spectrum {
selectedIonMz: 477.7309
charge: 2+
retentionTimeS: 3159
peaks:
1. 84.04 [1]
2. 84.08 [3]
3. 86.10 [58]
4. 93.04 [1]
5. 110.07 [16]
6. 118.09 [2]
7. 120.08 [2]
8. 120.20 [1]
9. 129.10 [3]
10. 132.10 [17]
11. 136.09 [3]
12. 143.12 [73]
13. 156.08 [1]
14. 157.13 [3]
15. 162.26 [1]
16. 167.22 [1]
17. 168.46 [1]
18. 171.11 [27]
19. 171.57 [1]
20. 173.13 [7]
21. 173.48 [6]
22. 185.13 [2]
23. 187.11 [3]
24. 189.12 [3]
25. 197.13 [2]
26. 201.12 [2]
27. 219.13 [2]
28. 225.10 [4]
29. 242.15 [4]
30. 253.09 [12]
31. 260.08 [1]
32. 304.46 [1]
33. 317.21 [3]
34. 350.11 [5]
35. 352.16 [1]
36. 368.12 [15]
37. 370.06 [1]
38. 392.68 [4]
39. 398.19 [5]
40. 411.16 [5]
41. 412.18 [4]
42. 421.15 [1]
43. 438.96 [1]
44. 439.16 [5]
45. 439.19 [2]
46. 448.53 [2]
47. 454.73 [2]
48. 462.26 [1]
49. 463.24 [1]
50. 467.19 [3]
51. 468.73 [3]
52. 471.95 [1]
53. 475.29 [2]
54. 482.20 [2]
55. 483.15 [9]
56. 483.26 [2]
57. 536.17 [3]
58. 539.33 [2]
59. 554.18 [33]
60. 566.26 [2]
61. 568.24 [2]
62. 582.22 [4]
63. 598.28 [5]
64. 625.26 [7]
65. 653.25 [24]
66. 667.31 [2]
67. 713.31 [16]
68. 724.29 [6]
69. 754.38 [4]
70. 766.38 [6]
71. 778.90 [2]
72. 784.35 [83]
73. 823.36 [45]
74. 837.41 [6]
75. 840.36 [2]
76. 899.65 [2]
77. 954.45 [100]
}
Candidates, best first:
- GLADDHDVL (0.99)
Calculated mass: 953.4454 Da
Explained intensity: 73%
Cleavages seen: 6 of 8
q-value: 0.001
Source protein: Protein ERGIC-53 (LMAN1, P49257)
Location: 252-260
What each peak is:
- y1 +L, 132.10
- y4 +HDV, 483.26
- y5 +D, 598.28
- y6 +D, 713.31
- y7 +A, 784.35
- y7^2, 392.68
- b2 +GL, 171.11
- b3 +A, 242.15
- b7, 724.29
- b8 +V, 823.36
- b8^2, 412.18
- a2, 143.12
- precursor-18^2, 468.73
- precursor, 954.45
- int. LA-28, 157.13
- int. LA, 185.13
- int. DH-28, 225.10
- int. DH, 253.09
- int. HDV, 352.16
- int. DDH, 368.12
- int. ADDH, 439.16
- int. DHDV, 467.19
- int. DDHD, 483.15
- L/I immonium, 86.10
- H immonium, 110.07
Looks chimeric with: SLDDHVVAV, charge 2, m/z 477.75; its peaks: y1 118.09, y2 189.12, b2 201.12, b5 568.24, y7 754.38, b7 766.38, b8 837.41

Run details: Sample organism: Homo sapiens. Sample conditions: run type: fraction series; strain: SK-N-MC expressing HLA-A*02:01; material: cells; health: Ewing sarcoma; treatment: untreated; extract: HLA class I peptides (bb7.2 immunoprecipitation); fraction: 7. No protease step here; the peptides were measured undigested. Data were collected on Orbitrap Fusion.